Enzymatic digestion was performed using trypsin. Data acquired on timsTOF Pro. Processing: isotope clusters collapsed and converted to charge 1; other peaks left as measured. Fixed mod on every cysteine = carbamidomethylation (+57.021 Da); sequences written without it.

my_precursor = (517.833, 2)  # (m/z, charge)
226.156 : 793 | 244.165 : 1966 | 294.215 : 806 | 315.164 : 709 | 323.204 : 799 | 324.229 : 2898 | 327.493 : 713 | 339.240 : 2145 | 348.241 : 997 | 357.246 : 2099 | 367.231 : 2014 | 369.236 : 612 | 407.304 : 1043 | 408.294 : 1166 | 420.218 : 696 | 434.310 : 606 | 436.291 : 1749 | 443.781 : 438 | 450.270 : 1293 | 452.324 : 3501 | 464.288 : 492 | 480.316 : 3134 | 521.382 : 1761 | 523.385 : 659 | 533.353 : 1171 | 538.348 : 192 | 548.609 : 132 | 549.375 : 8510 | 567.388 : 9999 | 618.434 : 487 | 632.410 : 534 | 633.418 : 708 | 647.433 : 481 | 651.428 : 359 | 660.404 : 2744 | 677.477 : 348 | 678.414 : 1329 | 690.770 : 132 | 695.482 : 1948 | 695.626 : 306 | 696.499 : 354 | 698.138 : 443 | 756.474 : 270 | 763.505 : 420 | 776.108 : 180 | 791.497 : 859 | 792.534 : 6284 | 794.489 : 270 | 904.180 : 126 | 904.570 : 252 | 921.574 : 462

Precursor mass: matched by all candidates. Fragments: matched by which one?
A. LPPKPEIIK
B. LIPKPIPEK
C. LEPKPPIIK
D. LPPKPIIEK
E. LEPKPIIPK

E.

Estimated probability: 99%
Fragment matches: 226.16 -> y2-18, 244.17 -> y2, 323.20 -> internal PKP, 324.23 -> internal PII, 339.24 -> y3-18, 348.24 -> y6^2+, 357.25 -> y3, 436.29 -> internal PKPI, 450.27 -> b4-18, 452.32 -> y4-18, 549.38 -> internal PKPII, 567.39 -> y5, 660.40 -> b6-18, 678.41 -> b6, 695.48 -> y6, 763.51 -> a7, 791.50 -> b7, 792.53 -> y7, 921.57 -> y8